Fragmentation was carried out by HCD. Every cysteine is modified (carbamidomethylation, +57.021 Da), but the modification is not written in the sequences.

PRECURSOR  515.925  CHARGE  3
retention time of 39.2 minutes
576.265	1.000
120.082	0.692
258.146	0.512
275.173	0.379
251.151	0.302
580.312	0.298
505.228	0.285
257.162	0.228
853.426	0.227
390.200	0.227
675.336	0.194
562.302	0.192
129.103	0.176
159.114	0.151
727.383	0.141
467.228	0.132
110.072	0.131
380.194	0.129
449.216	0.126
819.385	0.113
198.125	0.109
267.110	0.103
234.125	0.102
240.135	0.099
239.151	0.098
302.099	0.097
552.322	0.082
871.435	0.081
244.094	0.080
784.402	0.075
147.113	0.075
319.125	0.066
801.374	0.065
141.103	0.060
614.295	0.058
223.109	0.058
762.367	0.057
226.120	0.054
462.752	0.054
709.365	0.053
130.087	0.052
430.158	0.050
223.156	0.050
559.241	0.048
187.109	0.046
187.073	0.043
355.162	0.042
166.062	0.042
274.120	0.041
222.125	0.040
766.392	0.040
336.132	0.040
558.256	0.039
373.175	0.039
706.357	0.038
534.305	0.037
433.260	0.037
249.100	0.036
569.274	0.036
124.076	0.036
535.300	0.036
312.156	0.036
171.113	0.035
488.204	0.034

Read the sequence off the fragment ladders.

Since the precursor at m/z 515.925 has charge 3+, its neutral mass is 1544.753 Da.

y-ion series, C-terminus onward, starting at 19.018 (water plus a proton):
y1 147.113: +128.095 = K
y2 275.173: +128.060 = Q
y3 390.200: +115.027 = D
y4 505.228: +115.028 = D
y5 576.265: +71.037 = A
y6 675.336: +99.071 = V
y7 762.367: +87.031 = S
y8 819.385: +57.018 = G
From the last y ion up to MH+: 726.38 = residues not identified by this step

b ladder (N-terminus first), start = proton (1.007):
b2 251.151: +250.144 = a gap (could be H + L/I, in either order)
b3 380.194: +129.043 = E
b4 467.228: +87.034 = S
b5 580.312: +113.084 = L/I
b6 727.383: +147.071 = F
b7 784.402: +57.019 = G
b8 871.435: +87.033 = S

Result: <gap 250.144>ESLFGSVADDQK, incomplete where a mass is shown. Any L could be I.

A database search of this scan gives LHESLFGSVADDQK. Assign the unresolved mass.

The gap of 250.144 is LH, calculated 250.143.
Whole peptide: calculated 1544.747 Da, measured 1544.753.

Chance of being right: 99%
Fragment annotation: 110.07 imm. H | 120.08 imm. F | 129.10 y1-H2O | 130.09 y1-NH3 | 147.11 y1 | 159.11 int SV-CO | 171.11 int VA | 187.07 int AD | 187.11 int SV | 223.16 a2 | 244.09 int DQ | 249.10 int HE-H2O | 251.15 b2 | 257.16 y2-H2O | 258.15 y2-NH3 | 267.11 int HE | 275.17 y2 | 302.10 int ADD | 373.18 y3-NH3 | 380.19 b3 | 390.20 y3 | 430.16 int ADDQ | 449.22 b4-H2O | 467.23 b4 | 488.20 y4-NH3 | 505.23 y4 | 558.26 y5-H2O | 559.24 y5-NH3 | 562.30 b5-H2O | 576.27 y5 | 580.31 b5 | 675.34 y6 | 709.37 b6-H2O | 727.38 b6 | 762.37 y7 | 766.39 b7-H2O | 784.40 b7 | 801.37 y8-H2O | 819.39 y8 | 853.43 b8-H2O | 871.44 b8